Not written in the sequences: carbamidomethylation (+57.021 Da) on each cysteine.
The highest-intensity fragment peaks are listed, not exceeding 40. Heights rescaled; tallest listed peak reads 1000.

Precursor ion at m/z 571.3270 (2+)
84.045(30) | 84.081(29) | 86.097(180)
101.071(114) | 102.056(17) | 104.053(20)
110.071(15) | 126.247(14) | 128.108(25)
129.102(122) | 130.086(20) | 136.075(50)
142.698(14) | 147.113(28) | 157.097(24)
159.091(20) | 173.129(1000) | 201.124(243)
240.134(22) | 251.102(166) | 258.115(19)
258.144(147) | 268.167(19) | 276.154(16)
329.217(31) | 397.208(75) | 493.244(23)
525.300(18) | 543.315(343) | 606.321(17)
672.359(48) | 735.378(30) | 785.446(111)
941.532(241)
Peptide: TVGVLEPGIEK (confidence 0.99)
Chemical formula: C51H88N12O17 | Precursor error: +0.4 ppm | Matched intensity: 83% | Backbone bonds with an ion: 7 of 10 | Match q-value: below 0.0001 | Protein match: Protein translocase subunit SecA (secA, A0AAJ5V9M0) | Protein positions: 260-270 | Neutral mass: 1140.639 Da | Stretches of unproven order: T1-V2, P7-I9
Peak annotations: 147.113 [y1] | 276.154 [y2] | 543.315 [y5] | 672.359 [y6] | 785.446 [y7] | 941.532 [y9] | 201.124 [b2] | 258.144 [b3] | 129.102 [y1-H2O] | 130.086 [y1-NH3] | 525.300 [y5-H2O] | 240.134 [b3-H2O] | 173.129 [a2] | 157.097 [int. VG] | 268.167 [int. PGI] | 397.208 [int. LEPG] | 84.045 [imm(E-H2O)] | 84.081 [imm(K-NH3)] | 86.097 [imm(L/I)] | 102.056 [imm(E)]

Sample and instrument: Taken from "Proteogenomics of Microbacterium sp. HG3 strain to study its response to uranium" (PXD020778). The material is from Microbacterium sp. Digestion: trypsin. The experiment used Q Exactive HF as its mass spectrometer.